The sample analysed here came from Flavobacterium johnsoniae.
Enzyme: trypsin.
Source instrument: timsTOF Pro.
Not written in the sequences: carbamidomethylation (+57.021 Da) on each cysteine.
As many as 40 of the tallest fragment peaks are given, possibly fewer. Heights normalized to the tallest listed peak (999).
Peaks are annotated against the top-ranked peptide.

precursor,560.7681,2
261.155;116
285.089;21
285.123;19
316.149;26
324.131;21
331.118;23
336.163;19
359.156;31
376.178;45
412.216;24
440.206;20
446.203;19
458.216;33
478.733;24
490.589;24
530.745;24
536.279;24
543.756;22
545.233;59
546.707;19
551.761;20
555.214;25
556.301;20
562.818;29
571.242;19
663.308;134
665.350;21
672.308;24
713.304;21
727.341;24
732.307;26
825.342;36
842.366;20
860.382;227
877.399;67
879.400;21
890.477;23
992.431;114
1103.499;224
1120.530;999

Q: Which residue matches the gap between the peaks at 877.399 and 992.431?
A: A gap of 115.032 fits aspartate (D), residue mass 115.027.

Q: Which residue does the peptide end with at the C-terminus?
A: Lysine, written K.

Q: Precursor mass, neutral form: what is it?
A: 1119.522 Da [(m/z − 1.00728) × 2].

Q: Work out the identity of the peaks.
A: y2 at 261.16; y3 at 376.18; y5 at 663.31; y7 at 877.40; y8 at 992.43; b3 at 359.16; b4 at 458.22; b7 at 860.38; y4-NH3 at 545.23; b4-H2O at 440.21; b6-H2O at 727.34; b7-H2O at 842.37; precursor-H2O(2+) at 551.76; precursor at 1120.53; internal DVT at 316.15

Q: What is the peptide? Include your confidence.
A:
  KDDVTWDNK, high, 99%

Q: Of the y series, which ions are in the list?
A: y2, y3, y5, y7 and y8.

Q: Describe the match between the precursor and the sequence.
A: The calculated value is m/z 560.7671, and the resulting error is +1.8 ppm.

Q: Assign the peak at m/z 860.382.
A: m/z 860.382 is due to b7, that is, the first 7 residues (KDDVTWD), charge 1+.

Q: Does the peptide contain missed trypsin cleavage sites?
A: Missed sites: 1, after K1.